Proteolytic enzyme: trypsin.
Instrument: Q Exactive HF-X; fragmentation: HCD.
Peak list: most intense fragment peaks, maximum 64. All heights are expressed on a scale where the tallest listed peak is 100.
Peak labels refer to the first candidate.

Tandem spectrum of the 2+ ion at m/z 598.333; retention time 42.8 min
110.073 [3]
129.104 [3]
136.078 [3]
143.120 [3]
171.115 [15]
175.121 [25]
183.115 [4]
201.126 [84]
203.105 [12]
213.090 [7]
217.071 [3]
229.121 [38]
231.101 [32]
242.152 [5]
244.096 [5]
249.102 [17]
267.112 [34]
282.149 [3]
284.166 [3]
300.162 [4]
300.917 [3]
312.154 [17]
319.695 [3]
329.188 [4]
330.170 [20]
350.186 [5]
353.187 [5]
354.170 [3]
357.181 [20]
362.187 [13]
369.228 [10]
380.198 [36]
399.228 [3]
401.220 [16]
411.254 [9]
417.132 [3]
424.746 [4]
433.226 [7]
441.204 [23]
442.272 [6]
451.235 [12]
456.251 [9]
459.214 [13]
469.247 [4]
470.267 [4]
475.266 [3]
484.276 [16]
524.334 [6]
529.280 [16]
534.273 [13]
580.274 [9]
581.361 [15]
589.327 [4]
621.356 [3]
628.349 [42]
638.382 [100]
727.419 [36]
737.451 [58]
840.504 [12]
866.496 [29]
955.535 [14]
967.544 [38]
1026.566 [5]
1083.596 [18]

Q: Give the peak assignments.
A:
y6: 638.382
a2: 201.126
y7: 737.451
b2: 229.121
y9: 967.544
TE internal: 231.101
y8: 866.496
y1: 175.121
b4-18: 441.204
b3: 330.170
y9^2+: 484.276
y5: 581.361
GL internal: 171.115
b4: 459.214
TE-28 internal: 203.105
y7^2+: 369.228
y3: 411.254
TE-18 internal: 213.090
y4: 524.334
y8-18^2+: 424.746
prec-18^2+: 589.327
y6^2+: 319.695
GL-28 internal: 143.120
y6-17: 621.356
y9-18^2+: 475.266
imm. H: 110.073

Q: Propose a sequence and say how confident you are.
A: DITEVGGLVHR 0.99

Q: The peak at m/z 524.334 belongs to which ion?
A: At m/z 524.334: y4, corresponding to the last 4 residues (LVHR), charge 1+.

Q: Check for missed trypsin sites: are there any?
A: No site was missed.